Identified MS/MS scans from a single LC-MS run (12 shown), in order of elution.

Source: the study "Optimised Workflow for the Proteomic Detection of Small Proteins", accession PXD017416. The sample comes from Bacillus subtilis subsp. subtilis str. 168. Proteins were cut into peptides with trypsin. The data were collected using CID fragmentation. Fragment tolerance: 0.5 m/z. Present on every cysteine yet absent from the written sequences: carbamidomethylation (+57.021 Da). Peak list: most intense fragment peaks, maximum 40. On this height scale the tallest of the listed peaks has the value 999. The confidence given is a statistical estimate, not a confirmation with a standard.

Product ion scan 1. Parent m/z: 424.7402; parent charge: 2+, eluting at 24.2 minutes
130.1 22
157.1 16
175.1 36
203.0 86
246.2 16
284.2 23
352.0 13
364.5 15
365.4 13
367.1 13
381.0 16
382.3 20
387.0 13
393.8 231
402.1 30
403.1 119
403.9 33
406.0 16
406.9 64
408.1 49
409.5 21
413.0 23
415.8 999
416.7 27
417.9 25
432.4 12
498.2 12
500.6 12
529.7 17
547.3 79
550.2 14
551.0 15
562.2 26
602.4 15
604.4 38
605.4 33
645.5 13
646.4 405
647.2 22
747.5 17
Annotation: y_5 (547.3), y_6 +V (646.4), b_2 +TT (203.0), y_1-NH3 (130.1), b_3-H2O (284.2), a_2 (175.1), prec-H2O++ (415.8)
Best candidate: TTVDVVSK
Probability correct: 95%
Formula: C36H65N9O14; Calculated mass: 847.4651 Da

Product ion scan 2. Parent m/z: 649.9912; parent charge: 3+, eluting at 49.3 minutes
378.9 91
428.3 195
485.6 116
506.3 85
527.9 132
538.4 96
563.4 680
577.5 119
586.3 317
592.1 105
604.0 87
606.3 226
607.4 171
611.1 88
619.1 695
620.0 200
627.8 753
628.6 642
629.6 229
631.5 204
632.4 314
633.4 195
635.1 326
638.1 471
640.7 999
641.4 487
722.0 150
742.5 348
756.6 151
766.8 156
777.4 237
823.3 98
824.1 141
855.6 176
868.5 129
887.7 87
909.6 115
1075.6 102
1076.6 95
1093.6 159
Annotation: y_4 (506.3), y_7 +GTL (777.4), y_10 +DNS (1093.6), y_11++ +I (604.0), b_7 (742.5), b_8 +I (855.6), b_8++ (428.3), b_11++ +DNS (586.3), b_14++ +GTL (722.0), y_10-H2O (1075.6), y_10-H2O++ (538.4), b_11-H2O++ (577.5)
Best candidate: TARADQVIDNSGTLEETK
Probability correct: 90%
Formula: C79H134N24O33; Calculated mass: 1946.9545 Da

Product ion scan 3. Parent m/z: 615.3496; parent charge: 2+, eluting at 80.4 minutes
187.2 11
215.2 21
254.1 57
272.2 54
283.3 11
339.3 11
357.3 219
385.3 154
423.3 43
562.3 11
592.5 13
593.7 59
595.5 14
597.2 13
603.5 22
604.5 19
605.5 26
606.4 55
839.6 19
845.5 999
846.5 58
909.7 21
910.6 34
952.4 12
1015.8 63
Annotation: y_8 (845.5), y_8++ (423.3), b_2 +IT (215.2), b_3 +G (272.2), b_4 +I (385.3), b_3-H2O (254.1), a_2 (187.2), a_4 (357.3), prec-H2O++ (606.4), y_8 13C (846.5)
Best candidate: ITGIPMANLATK
Probability correct: 90%
Formula: C54H96N14O16S; Calculated mass: 1228.6849 Da

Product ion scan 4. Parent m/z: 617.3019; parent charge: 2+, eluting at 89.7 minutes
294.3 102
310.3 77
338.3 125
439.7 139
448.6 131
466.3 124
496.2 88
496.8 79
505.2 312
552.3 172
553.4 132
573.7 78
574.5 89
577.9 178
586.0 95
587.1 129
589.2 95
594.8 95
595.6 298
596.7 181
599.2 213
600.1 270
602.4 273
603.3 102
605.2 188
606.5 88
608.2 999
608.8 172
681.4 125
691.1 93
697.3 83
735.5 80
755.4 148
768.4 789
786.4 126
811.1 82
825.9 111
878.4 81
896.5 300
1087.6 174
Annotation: y_2 +FK (294.3), y_4 +EE (552.3), y_5 +E (681.4), y_6 +S (768.4), y_7 +Q (896.5), y_8++ +I (505.2), b_3 +[Gln->pyro-Glu]-QLI (338.3), b_4 +Q (466.3), b_9 (1087.6), a_3 (310.3), prec-H2O++ (608.2)
Best candidate: [Gln->pyro-Glu]-QLIQSEEEFK
Probability correct: 99%
Formula: C55H84N12O20; Calculated mass: 1232.5925 Da

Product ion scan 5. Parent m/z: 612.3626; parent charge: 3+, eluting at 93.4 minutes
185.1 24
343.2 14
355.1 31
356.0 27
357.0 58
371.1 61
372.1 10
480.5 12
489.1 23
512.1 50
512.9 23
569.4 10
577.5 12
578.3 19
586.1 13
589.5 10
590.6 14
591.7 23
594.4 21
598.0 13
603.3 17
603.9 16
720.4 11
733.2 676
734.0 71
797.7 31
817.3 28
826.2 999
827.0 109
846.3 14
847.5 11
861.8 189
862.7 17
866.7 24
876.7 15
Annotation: y_13++ (733.2), y_13+++ (489.1), y_14++ +E (797.7), y_15++ +G (826.2), y_16++ +A (861.8), b_2 +LA (185.1), b_4 +GE (371.1), b_4 13C (372.1)
Best candidate: LAGEPVDILVNQRIVAK
Probability correct: 90%
Formula: C82H143N23O24; Calculated mass: 1834.0676 Da

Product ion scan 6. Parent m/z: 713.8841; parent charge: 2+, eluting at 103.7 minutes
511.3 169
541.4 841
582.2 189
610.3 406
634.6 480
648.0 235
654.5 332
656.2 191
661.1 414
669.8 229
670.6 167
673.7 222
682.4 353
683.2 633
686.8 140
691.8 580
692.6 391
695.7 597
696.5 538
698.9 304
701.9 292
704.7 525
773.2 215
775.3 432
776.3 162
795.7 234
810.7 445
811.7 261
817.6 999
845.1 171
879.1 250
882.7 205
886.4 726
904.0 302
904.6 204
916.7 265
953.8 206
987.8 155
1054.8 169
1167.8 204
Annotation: y_5 (541.4), y_6 +I (654.5), y_7 +Y (817.6), y_8 +V (916.7), y_9 +A (987.8), b_4 (511.3), b_5 +V (610.3), b_7 +YI (886.4), prec-H2O++ (704.7)
Best candidate: YFEAVYIPPSLK
Probability correct: 99%
Formula: C71H103N13O18; Calculated mass: 1425.7544 Da

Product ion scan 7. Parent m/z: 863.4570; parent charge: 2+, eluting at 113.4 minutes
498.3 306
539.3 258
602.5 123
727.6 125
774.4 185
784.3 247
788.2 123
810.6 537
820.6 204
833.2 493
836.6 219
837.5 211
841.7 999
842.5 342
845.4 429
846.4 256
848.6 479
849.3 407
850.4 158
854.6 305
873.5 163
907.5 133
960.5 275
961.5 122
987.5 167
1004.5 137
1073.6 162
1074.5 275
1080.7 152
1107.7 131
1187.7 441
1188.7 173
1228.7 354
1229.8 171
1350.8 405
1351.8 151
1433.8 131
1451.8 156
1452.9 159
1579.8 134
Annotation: y_4 (539.3), y_10 (1228.7), b_4 (498.3), b_7 +MMI (873.5), b_8 +N (987.5), b_9 +S (1074.5), b_10 +I (1187.7), b_11 +Y (1350.8), b_12 +T (1451.8), b_13 +Q (1579.8), b_12-H2O (1433.8), prec-H2O++ (854.6), b_10 13C (1188.7), y_10 13C (1229.8), b_11 13C (1351.8), b_12 13C (1452.9)
Best candidate: RLLDMMINSIYTQK
Probability correct: 99%
Formula: C75H128N20O22S2; Calculated mass: 1724.8953 Da

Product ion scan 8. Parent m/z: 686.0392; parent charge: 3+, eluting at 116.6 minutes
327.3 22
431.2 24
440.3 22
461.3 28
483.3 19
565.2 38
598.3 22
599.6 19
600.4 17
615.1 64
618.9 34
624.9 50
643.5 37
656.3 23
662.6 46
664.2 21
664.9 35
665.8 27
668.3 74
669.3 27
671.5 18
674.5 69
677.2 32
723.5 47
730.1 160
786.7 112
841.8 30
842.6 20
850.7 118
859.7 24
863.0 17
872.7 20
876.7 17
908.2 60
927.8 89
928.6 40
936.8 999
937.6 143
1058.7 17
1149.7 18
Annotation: y_6 (723.5), y_12++ (730.1), y_13++ +L (786.7), y_14++ +Q (850.7), y_15++ +D (908.2), y_16++ +G (936.8), y_16+++ (624.9), b_6 (598.3), y_16-H2O++ or y_16-NH3++ (927.8)
Best candidate: AIGDQLTCIFVDHGLLRK
Probability correct: 90%
Formula: C91H150N26O26S; Calculated mass: 2055.0935 Da

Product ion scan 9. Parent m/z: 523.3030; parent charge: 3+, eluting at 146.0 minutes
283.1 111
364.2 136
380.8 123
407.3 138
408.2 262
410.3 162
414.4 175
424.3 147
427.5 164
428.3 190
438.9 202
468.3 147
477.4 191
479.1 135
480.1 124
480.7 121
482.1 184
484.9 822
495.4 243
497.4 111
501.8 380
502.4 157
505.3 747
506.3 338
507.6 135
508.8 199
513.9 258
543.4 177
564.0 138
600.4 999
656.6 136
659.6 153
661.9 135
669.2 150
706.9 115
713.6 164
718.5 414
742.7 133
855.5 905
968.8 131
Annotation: y_4 (414.4), y_5 +E (543.4), y_6 +G (600.4), y_7 +L (713.6), b_7 (742.7), b_8 +L (855.5), b_8++ (428.3), b_9 +L (968.8), b_9++ (484.9), b_13++ (661.9), b_14++ +L (718.5)
Best candidate: IVSVTLELLGEPALN
Probability correct: 90%
Formula: C71H122N16O23; Calculated mass: 1566.8869 Da

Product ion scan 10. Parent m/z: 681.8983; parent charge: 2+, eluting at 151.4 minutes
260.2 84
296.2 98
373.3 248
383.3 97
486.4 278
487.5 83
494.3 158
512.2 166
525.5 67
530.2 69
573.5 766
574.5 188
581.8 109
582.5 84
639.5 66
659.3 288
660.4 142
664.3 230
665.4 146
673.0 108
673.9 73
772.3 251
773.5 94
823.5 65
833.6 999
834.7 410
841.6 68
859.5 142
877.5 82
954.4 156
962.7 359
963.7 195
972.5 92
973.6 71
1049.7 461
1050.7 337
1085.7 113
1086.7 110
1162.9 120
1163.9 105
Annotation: y_2 +LK (260.2), y_3 +I (373.3), y_4 +I (486.4), y_5 +S (573.5), y_7 +FL (833.6), y_8 +E (962.7), y_9 +S (1049.7), y_9++ (525.5), y_10 +L (1162.9), b_5 (530.2), b_8 +FLS (877.5), b_3-H2O (296.2), b_4-H2O (383.3), b_5-H2O (512.2), b_8-H2O (859.5), b_9-H2O (972.5), b_10-H2O (1085.7), prec-H2O++ (673.0), y_4 13C (487.5), y_5 13C (574.5), y_7 13C (834.7), y_8 13C (963.7), y_9 13C (1050.7), y_10 13C (1163.9)
Best candidate: EALSEFLSIILK
Probability correct: 99%
Formula: C64H107N13O19; Calculated mass: 1361.7806 Da

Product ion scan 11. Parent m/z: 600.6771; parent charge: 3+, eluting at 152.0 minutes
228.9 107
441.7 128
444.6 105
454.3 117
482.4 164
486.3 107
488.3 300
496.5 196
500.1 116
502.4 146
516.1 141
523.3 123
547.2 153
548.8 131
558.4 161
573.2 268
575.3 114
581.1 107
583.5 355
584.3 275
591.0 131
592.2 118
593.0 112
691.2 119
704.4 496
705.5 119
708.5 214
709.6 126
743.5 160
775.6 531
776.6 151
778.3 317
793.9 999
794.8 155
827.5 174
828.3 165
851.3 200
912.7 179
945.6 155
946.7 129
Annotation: y_4 (488.3), y_5 +S (575.3), y_6 +E (704.4), y_7 +A (775.6), y_9 +GL (945.6), y_15++ (793.9), y_16++ +D (851.3), b_5 (482.4), b_7 +IL (708.5), b_9 +FG (912.7), b_11++ +LA (548.8), b_15++ (778.3), b_16++ +V (827.5), y_5-NH3 (558.4), y_6 13C (705.5), b_7 13C (709.6), y_7 13C (776.6)
Best candidate: VDPGLILFGLAESELVK
Probability correct: 99%
Formula: C84H138N18O25; Calculated mass: 1799.0081 Da

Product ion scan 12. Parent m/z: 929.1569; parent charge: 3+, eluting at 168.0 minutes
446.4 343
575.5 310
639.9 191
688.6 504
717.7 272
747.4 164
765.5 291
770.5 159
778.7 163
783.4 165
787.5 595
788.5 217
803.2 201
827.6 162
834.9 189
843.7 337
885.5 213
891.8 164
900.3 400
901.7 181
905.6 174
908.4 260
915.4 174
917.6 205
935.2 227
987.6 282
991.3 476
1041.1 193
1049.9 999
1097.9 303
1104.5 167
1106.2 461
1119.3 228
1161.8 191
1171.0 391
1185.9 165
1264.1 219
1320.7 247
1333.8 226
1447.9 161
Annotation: y_3 +WLK (446.4), y_4 +E (575.5), y_5 +L (688.6), y_6 +V (787.5), y_8 +SL (987.6), b_7 (765.5), b_12++ (639.9), b_15++ +IYM (843.7), b_16++ +L (900.3), b_19++ +SLV (1049.9), b_20++ +L (1106.2), b_21++ +E (1171.0), y_6-NH3 (770.5), b_7-H2O (747.4), b_18-H2O++ (991.3), b_21-H2O++ (1161.8), y_6 13C (788.5)
Best candidate: ADSLYNTPPTFAIYMLSLVLEWLK
Probability correct: 90%
Formula: C133H201N27O36S; Calculated mass: 2784.4448 Da